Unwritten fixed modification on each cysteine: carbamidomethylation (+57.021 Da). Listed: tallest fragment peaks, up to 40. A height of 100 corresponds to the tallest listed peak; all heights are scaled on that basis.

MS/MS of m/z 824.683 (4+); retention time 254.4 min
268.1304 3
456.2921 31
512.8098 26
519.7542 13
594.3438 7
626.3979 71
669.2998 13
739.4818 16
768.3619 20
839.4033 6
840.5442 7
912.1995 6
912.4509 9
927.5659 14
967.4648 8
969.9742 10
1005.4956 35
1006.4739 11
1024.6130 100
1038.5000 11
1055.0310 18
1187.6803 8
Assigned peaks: y(4) at 456.2921 | y(10) 2+ at 512.8098 | b(10) 2+ at 519.7542 | y(11) 2+ at 594.3438 | y(6) at 626.3979 | b(6) at 669.2998 | y(7) at 739.4818 | b(7) at 768.3619 | b(8) at 839.4033 | y(9) at 927.5659 | b(9) at 967.4648 | b(18) 2+ at 969.9742 | b(19) 2+ at 1005.4956 | y(10) at 1024.6130 | b(10) at 1038.5000 | b(20) 2+ at 1055.0310 | y(11) at 1187.6803
Candidate: HESPAFVAQAMADNLDKLAVYPSTLGLPALR
Est. probability: 45%
Alternative assignments: HESPAFVAQAMADNLDKLAVYPSTIGLPALR, 45%
Leucine and isoleucine cannot be told apart here.
Measured neutral mass: 3294.703 Da

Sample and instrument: The sample was obtained from Pseudomonas putida KT2440. Recorded for this sample: strain: PaW85 (KT2440 isogenic); material: whole cells; genotype: rluA deletion; medium: M9 glucose + casamino acids; time: mid-log phase. The peptides result from digestion with trypsin. Data acquired on LTQ Orbitrap XL.